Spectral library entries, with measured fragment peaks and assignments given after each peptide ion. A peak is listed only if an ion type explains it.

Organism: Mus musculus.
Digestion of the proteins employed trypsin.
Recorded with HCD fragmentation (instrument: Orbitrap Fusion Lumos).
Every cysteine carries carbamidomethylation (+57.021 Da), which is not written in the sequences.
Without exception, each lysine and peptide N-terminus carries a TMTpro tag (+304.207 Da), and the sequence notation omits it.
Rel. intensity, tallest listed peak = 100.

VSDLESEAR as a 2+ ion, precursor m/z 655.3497
<peaks>
pk 102.055 7 "imm. E"
pk 112.087 4 "imm. R-NH3"
pk 157.108 2 "y1-H2O"
pk 158.092 13 "y1-NH3"
pk 175.119 44 "y1"
pk 199.071 4 "int ES-H2O"
pk 217.082 4 "int ES"
pk 229.130 14 "y2-NH3"
pk 243.134 2 "int LE"
pk 246.156 86 "y2"
pk 288.119 3 "int SEA"
pk 305.215 16 "whole tag"
pk 330.165 3 "int LES"
pk 375.198 2 "y3"
pk 376.288 14 "a1"
pk 404.283 29 "b1"
pk 445.200 6 "y4-NH3"
pk 462.231 43 "y4"
pk 491.315 5 "b2"
pk 591.275 6 "y5"
pk 606.342 60 "b3"
pk 646.344 16 "p-H2O 2+"
pk 686.346 3 "y6-H2O"
pk 704.358 100 "y6"
pk 719.426 24 "b4"
pk 801.371 2 "y7-H2O"
pk 802.358 3 "y7-NH3"
pk 819.383 8 "y7"
pk 820.473 5 "a5"
pk 848.469 33 "b5"
pk 906.417 31 "y8"
pk 917.492 8 "b6-H2O"
pk 935.501 13 "b6"
pk 1036.548 6 "a7"
pk 1046.539 9 "b7-H2O"
pk 1064.544 30 "b7"
</peaks>
Estimated probability: 99%

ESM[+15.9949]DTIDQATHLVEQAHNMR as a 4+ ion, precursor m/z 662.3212
<peaks>
pk 101.071 8 "imm. Q"
pk 110.071 38 "imm. H"
pk 175.119 14 "y1"
pk 189.087 10 "int DT-CO"
pk 199.071 9 "int DT-H2O"
pk 217.082 7 "int DT"
pk 223.156 10 "int HL-CO"
pk 239.114 16 "int TH"
pk 244.093 17 "int DQ"
pk 251.151 13 "int HL"
pk 279.134 11 "y4 2+"
pk 305.215 13 "whole tag"
pk 306.160 10 "y2"
pk 310.152 10 "int ATH"
pk 314.653 7 "y5 2+"
pk 315.131 9 "int DQA"
pk 350.102 8 "int SM[+15.9949]D"
pk 352.198 12 "int THL"
pk 420.203 35 "y3"
pk 423.236 8 "int ATHL"
pk 434.257 58 "b1"
pk 492.737 6 "y8 2+"
pk 503.279 42 "b2-H2O"
pk 521.290 59 "b2"
pk 549.281 8 "y9 2+"
pk 557.262 42 "y4"
pk 604.328 13 "b3-CH4SO"
pk 617.810 43 "y10 2+"
pk 628.300 35 "y5"
pk 650.314 6 "b3-H2O"
pk 668.328 58 "b3"
pk 703.853 20 "y12 2+"
pk 719.354 35 "b4-CH4SO"
pk 739.331 7 "y6-NH3"
pk 756.359 41 "y6"
pk 758.877 13 "y13-H2O 2+"
pk 759.372 35 "y13-NH3 2+"
pk 767.882 15 "y13 2+"
pk 783.353 47 "b4"
pk 816.390 10 "y14-H2O 2+"
pk 816.886 14 "y14-NH3 2+"
pk 820.402 25 "b5-CH4SO"
pk 825.396 72 "y14 2+"
pk 866.390 27 "b5-H2O"
pk 868.382 8 "y7-NH3"
pk 873.429 7 "y15-NH3 2+"
pk 881.938 23 "y15 2+"
pk 884.401 46 "b5"
pk 885.402 90 "y7"
pk 932.459 7 "y16 2+"
pk 967.443 9 "y8-NH3"
pk 984.470 100 "y8"
pk 989.975 6 "y17 2+"
pk 997.486 7 "b6"
pk 1048.512 7 "b7-CH4SO"
pk 1097.554 65 "y9"
pk 1112.510 6 "b7"
pk 1234.613 26 "y10"
pk 1335.663 11 "y11"
</peaks>
Estimated probability: 99%